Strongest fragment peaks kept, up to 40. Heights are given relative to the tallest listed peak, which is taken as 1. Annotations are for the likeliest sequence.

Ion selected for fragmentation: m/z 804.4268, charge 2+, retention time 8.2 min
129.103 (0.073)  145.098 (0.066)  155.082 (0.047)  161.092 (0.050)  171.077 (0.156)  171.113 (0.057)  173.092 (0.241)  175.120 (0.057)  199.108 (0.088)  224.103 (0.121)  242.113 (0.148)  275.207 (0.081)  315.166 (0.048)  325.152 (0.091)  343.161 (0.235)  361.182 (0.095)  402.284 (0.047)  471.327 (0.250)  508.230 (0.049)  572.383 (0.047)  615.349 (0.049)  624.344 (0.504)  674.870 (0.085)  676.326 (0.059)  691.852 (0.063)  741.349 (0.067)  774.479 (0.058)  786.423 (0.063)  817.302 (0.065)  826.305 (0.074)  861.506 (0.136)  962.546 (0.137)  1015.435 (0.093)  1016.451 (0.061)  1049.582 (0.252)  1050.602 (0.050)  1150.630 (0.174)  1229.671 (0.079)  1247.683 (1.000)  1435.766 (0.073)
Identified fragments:
275.207,y2
471.327,y4
572.383,y5
774.479,y7
861.506,y8
962.546,y9
1049.582,y10
1150.630,y11
1247.683,y12
624.344,y12 2+
674.870,y13 2+
1435.766,y14
173.092,b2
129.103,y1-H2O
1229.671,y12-H2O
155.082,b2-H2O
242.113,b3-H2O
343.161,b4-H2O
145.098,a2
171.113,internal TP-CO
199.108,internal TP
Peptide: ATSTPTSTSTTTPVKK
Confidence: high
Other contenders: -
Calculated monoisotopic mass: 1606.8414 Da
Precursor error: -1.5 ppm
Bonds covered: 11 of 15
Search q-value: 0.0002
Neutral mass: 1606.839 Da
Stretches of unproven order: A1-T2, P13-V14

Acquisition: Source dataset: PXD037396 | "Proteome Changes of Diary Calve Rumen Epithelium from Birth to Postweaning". Sample origin: Bos taurus. Digested with trypsin. Instrument and fragmentation method: Q Exactive HF, HCD.